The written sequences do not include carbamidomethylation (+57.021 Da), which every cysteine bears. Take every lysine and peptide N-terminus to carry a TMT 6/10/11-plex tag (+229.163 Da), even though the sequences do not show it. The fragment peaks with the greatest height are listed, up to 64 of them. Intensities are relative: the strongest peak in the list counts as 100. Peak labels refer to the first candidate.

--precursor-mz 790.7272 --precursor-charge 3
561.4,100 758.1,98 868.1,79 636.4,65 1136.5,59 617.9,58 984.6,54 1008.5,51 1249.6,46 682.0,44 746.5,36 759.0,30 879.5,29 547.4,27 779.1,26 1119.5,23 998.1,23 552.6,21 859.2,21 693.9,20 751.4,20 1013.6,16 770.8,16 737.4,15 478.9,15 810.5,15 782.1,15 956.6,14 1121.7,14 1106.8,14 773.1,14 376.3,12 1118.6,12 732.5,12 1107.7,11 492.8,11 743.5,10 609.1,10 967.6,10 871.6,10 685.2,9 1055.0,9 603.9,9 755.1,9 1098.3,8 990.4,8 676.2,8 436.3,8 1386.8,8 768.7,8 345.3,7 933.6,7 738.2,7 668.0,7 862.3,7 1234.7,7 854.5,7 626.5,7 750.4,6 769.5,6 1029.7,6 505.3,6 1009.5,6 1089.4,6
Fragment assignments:
  345.3 b(1)
  376.3 y(3)
  436.3 b(6)^2
  492.8 b(7)^2
  505.3 y(4)
  561.4 b(8)^2
  609.1 b(9)-H2O^2
  617.9 b(9)^2
  636.4 y(5)
  676.2 y(17)^3
  682.0 b(10)^2
  693.9 y(11)^2
  743.5 b(4)
  746.5 b(11)^2
  750.4 y(12)^2
  751.4 y(6)
  810.5 b(12)^2
  854.5 b(6)-NH3
  859.2 b(13)-H2O^2
  862.3 y(7)-NH3
  868.1 b(13)^2
  871.6 b(6)
  933.6 b(14)^2
  956.6 a(7)
  967.6 b(7)-NH3
  984.6 b(7)
  990.4 y(8)-H2O
  998.1 b(15)^2
  1008.5 y(8)
  1009.5 y(8) iso1
  1013.6 y(17)^2
  1055.0 b(16)^2
  1119.5 y(9)-NH3
  1121.7 b(8)
  1136.5 y(9)
  1234.7 b(9)
  1249.6 y(10)
  1386.8 y(11)
Top candidate: DRLEGAIHLQEQDMENSR
How sure: 0.99
Mods: only the fixed ones
Theoretical neutral mass: 2369.1597 Da
Matched intensity: 68%
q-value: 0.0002
Stretches of unproven order: R2-E4, G5-A6, S17-R18

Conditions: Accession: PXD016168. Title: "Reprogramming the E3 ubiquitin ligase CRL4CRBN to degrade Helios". Derived from Homo sapiens. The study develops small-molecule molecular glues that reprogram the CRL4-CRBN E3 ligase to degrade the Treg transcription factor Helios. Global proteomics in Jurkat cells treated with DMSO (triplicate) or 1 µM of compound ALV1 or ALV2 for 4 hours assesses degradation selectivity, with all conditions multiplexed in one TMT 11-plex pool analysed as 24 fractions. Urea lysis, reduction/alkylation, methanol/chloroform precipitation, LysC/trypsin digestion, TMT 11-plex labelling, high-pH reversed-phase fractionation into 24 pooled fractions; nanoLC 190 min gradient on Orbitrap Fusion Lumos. Recorded for this sample: run type: fraction series; strain: Jurkat; material: cells; health: T-cell acute lymphoblastic leukemia cell line; time: 4 hours; tmt channels: vehicle (DMSO) x3, ALV1 1 µM, ALV2 1 µM; fraction: 18. Proteins were cut into peptides with trypsin. Spectra from Orbitrap Fusion Lumos, fragmentation method CID. Fragment tolerance: 0.5 m/z.